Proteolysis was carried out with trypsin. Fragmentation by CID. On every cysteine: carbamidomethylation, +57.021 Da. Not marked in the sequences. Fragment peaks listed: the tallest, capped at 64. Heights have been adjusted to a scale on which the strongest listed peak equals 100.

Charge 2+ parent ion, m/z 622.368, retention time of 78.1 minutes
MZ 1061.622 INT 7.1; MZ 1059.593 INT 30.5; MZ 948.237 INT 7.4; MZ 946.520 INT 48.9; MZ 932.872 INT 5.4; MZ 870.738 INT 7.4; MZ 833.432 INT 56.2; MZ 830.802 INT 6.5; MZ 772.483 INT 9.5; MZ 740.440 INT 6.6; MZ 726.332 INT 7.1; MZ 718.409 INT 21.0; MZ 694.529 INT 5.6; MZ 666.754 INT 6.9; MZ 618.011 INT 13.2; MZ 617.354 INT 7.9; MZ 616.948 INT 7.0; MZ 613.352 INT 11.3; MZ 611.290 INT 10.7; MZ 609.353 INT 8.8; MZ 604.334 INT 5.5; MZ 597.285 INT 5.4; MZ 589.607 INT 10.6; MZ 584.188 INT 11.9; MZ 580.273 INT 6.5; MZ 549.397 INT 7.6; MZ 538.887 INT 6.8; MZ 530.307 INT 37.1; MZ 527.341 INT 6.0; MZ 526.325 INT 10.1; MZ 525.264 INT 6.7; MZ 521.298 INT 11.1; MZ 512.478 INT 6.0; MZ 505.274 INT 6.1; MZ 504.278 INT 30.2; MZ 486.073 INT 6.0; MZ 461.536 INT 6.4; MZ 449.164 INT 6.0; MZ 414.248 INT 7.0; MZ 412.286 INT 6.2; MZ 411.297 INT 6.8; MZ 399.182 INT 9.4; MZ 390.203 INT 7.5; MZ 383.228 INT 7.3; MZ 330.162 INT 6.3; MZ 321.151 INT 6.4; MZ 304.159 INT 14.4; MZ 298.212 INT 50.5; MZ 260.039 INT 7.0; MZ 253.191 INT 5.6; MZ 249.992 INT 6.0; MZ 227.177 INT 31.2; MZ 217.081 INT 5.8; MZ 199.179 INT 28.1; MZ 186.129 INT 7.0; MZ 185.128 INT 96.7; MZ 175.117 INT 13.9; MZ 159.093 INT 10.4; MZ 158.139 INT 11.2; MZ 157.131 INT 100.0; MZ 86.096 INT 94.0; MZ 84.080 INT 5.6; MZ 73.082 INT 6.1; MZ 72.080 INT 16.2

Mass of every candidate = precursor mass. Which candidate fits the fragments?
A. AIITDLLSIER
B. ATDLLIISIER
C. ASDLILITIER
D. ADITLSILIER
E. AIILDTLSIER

The answer is E. Per candidate, the matched b and y ions number 9 for A, 4 for B, 3 for C, 2 for D and 13 for E.

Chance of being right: 99%
Identified fragments:
157.131	a2
185.128	b2
86.096	immonium L/I
833.432	y7
298.212	b3
946.520	y8
530.307	y9^2
227.177	int II
1059.593	y9
504.278	y4
199.179	int II-CO
718.409	y6
304.159	y2
175.117	y1
613.352	precursor-H2O^2
521.298	y9-H2O^2
526.325	b5
609.353	b6-H2O
617.354	y5
411.297	b4
217.081	int DT